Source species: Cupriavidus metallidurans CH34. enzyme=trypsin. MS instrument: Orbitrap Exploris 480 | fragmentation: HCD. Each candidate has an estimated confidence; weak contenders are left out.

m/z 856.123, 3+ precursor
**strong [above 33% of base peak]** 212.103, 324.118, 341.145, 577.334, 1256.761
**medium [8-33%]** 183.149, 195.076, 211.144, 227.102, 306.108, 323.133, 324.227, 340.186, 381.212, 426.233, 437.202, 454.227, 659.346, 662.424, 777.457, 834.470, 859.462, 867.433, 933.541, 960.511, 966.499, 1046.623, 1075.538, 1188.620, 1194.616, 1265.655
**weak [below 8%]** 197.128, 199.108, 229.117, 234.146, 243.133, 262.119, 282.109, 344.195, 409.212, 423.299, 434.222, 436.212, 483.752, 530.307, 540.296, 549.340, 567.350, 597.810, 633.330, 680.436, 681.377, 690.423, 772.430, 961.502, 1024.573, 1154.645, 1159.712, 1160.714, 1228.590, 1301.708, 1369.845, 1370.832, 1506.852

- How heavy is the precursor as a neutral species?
  M = (m/z − 1.00728) × 3 = 2565.347 Da.

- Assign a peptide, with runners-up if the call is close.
  ARQPLDADVLDAILDTSLEQNLR, very strong, 99%

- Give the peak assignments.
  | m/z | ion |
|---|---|
| 434.222 | b8++ |
| 483.752 | b9++ |
| 530.307 | y4 |
| 540.296 | b10++ |
| 597.810 | b11++ |
| 633.330 | b12++ |
| 659.346 | y5 |
| 681.377 | b6 |
| 772.430 | y6 |
| 859.462 | y7 |
| 867.433 | b8 |
| 960.511 | y8 |
| 966.499 | b9 |
| 1075.538 | y9 |
| 1188.620 | y10 |
| 1194.616 | b11 |
| 1265.655 | b12 |
| 1301.708 | y11 |

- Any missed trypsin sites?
  The chain stayed uncut after R2, which makes 1.

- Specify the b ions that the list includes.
  b6, b8, b9, b10, b11 and b12.

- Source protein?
  BLUF domain-containing protein (Rmet_3989, Q1LG69), residues 11 to 33.

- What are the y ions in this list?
  y4, y5, y6, y7, y8, y9, y10 and y11.